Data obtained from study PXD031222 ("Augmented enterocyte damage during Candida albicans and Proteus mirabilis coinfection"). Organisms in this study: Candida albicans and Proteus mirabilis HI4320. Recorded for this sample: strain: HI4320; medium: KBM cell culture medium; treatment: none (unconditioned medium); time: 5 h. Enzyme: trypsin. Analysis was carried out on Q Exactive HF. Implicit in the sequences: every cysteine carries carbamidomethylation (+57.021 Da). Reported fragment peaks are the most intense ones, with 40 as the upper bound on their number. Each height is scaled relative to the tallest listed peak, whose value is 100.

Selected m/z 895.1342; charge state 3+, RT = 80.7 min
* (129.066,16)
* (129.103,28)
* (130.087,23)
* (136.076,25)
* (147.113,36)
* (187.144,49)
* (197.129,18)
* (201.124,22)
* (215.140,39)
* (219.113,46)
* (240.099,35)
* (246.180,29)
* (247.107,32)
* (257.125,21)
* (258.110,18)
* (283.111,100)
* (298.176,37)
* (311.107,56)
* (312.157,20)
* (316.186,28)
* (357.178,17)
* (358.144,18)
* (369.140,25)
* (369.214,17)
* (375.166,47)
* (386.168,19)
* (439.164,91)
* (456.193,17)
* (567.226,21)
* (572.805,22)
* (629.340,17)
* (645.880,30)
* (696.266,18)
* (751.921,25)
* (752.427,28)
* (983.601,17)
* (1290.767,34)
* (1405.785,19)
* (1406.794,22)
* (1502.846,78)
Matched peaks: 147.113 y1 +K, 246.180 y2 +V, 983.601 y9, 1290.767 y12 +GLH, 645.880 y12++, 1405.785 y13 +N(deam), 1502.846 y14 +P, 751.921 y14++, 311.107 b2 +M(ox)Y, 439.164 b3 +Q, 567.226 b4 +Q, 696.266 b5 +E, 129.103 y1-H2O, 130.087 y1-NH3, 247.107 b2-CH4SO, 375.166 b3-CH4SO, 283.111 a2, 187.144 internal-TI-CO, 197.129 internal-TI-H2O, 201.124 internal-VT, 215.140 internal-TI, 240.099 internal-QE-H2O, 257.125 internal-QQ, 258.110 internal-QE, 298.176 internal-TIT-H2O, 316.186 internal-TIT, 357.178 internal-QEV, 386.168 internal-QQE, 136.076 Y immonium, 752.427 y14++ 13C, 1406.794 y13 13C
Suggested sequence: M(ox)YQQEVTITAPN(deam)GLHTRPAAQLVK, probability 90%
PTMs: oxidation on M1 and deamidation on N12; Formula: C117H191N33O37S; Theoretical neutral mass: 2682.3799 Da; Mass error: +0.3 ppm; Matched intensity: 84%; Backbone bonds with an ion: 10 of 23; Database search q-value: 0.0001; Protein: Phosphocarrier protein HPr (hpr, B4EZR6); Protein's organism: Proteus mirabilis